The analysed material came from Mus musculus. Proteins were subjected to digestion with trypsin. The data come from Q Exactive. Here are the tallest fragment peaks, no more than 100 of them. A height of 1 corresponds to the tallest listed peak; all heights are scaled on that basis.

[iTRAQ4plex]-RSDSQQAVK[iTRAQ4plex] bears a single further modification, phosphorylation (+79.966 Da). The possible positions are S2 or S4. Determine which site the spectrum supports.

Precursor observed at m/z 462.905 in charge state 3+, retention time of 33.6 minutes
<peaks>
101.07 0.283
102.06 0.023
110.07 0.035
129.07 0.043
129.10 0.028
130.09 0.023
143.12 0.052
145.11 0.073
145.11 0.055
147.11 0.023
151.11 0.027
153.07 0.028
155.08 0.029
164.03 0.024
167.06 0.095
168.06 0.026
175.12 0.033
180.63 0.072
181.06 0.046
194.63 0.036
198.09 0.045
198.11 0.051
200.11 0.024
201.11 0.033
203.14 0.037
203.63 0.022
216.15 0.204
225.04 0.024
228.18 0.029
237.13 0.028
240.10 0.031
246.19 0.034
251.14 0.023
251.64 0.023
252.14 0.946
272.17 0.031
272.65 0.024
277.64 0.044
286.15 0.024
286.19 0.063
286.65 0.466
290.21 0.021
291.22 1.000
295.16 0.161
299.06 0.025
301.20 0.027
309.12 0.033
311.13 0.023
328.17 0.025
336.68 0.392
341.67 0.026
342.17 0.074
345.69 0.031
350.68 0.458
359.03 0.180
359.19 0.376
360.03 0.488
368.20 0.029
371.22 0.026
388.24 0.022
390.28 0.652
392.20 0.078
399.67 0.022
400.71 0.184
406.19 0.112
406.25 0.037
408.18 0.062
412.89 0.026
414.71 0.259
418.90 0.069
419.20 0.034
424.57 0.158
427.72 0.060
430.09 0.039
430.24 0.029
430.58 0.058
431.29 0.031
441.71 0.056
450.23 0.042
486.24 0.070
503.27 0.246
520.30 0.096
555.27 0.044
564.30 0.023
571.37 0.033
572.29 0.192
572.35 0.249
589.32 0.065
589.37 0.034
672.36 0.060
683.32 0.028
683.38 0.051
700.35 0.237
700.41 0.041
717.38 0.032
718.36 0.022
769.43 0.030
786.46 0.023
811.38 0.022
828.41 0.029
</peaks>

The site is S4: [iTRAQ4plex]-RSDS[Phospho]QQAVK[iTRAQ4plex]. b2(2+) at 194.63, b3(2+) at 252.14 and b3 at 503.27: consistent with S4, not with S2.

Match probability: 99%
Marked peaks: 101.07 immonium Q | 145.11 cleaved tag | 151.11 b1(2+) | 194.63 b2(2+) | 252.14 b3(2+) | 286.65 b4-H3PO4(2+) | 291.22 y1 | 350.68 b5-H3PO4(2+) | 371.22 b2-NH3 | 388.24 b2 | 390.28 y2 | 399.67 b5(2+) | 414.71 b6-H3PO4(2+) | 430.24 p-H3PO4(3+) | 450.23 b7-H3PO4(2+) | 486.24 b3-NH3 | 503.27 b3 | 571.37 y4-H2O | 572.29 b4-H3PO4 | 572.35 y4-NH3 | 700.35 b5-H3PO4 | 700.41 y5-NH3 | 786.46 y6-H3PO4 | 828.41 b6-H3PO4